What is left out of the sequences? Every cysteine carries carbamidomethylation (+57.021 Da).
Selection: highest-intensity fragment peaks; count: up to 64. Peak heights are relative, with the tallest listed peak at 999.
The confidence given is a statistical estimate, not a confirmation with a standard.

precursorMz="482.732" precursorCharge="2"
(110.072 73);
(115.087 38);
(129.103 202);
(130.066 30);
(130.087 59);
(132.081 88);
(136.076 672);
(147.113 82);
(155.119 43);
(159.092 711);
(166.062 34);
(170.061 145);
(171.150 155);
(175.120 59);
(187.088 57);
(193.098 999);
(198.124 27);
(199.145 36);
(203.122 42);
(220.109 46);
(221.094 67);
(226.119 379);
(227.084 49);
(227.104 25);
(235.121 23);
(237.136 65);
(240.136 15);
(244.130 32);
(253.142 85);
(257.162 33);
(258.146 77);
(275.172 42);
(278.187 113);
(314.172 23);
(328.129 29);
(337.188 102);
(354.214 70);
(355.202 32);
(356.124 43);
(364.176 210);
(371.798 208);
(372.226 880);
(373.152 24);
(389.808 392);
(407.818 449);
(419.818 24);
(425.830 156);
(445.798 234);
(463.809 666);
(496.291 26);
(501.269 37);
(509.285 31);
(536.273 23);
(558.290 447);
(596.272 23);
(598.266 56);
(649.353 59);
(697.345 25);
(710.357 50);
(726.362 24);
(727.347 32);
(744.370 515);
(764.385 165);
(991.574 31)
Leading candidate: GYWGEPQK (99%)
PTMs: none; Observed mass: 963.449 Da
Peaks accounted for: 147.113: y1, 275.172: y2, 372.226: y3, 501.269: y4, 558.290: y5, 744.370: y6, 221.094: b2, 129.103: y1-H2O, 130.087: y1-NH3, 257.162: y2-H2O, 258.146: y2-NH3, 354.214: y3-H2O, 355.202: y3-NH3, 726.362: y6-H2O, 727.347: y6-NH3, 364.176: y6-NH3++, 193.098: a2, 198.124: PQ-CO internal, 226.119: PQ internal, 227.104: EP internal, 373.152: WGE internal, 136.076: immonium Y, 159.092: immonium W

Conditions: The sample was prepared from Homo sapiens. The experiment used HCD for fragmentation.